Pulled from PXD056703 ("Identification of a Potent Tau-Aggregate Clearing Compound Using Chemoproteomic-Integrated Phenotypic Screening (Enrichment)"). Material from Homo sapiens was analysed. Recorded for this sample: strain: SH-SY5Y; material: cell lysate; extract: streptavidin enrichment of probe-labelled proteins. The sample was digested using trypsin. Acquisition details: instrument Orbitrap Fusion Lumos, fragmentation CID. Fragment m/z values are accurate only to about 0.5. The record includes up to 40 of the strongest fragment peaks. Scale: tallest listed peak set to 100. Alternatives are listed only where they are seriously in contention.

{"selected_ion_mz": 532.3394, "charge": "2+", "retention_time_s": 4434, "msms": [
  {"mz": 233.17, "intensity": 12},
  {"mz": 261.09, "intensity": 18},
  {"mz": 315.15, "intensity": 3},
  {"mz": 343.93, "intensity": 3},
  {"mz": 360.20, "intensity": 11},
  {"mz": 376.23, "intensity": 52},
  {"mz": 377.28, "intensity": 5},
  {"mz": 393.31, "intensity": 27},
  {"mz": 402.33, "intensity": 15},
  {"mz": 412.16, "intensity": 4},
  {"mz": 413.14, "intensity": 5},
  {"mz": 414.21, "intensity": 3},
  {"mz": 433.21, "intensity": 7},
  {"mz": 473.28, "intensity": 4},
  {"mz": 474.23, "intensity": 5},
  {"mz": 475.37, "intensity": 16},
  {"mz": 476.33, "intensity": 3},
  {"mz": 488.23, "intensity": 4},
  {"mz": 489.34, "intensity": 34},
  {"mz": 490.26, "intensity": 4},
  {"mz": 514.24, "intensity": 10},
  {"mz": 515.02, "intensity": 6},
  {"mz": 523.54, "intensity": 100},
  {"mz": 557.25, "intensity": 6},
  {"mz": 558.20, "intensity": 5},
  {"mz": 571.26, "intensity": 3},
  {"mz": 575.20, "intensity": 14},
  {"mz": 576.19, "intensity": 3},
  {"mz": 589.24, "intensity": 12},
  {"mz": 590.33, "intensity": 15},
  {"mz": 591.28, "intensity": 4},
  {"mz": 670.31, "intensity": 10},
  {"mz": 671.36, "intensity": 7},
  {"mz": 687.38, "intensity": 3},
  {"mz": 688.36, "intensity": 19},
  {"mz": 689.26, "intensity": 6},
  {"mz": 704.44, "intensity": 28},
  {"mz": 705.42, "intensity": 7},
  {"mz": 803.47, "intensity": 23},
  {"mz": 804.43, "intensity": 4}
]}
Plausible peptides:
#1 FIVNTLK[+229.1629], probable, 85%
#2 FLVNTLK[+229.1629], outside chance, 10%
Formula: C48[13C]4H87N10[15N]O12
Calculated monoisotopic mass: 1062.6640 Da
Error: +0.2 ppm
Bonds covered: 5 of 6
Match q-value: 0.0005
Identified fragments (top candidate): 523.54 precursor-H2O 2+, 376.23 y1, 489.34 y2, 704.44 y4, 393.31 y5-H2O 2+, 803.47 y5, 688.36 b6, 261.09 b2, 402.33 y5 2+, 590.33 y3, 575.20 b5, 233.17 a2, 360.20 b3, 670.31 b6-H2O, 705.42 y4 isotope, 557.25 b5-H2O, 689.26 b6 isotope, 474.23 b4, 377.28 y1 isotope, 804.43 y5 isotope, 490.26 y2 isotope, 591.28 y3 isotope, 687.38 y4-NH3, 576.19 b5 isotope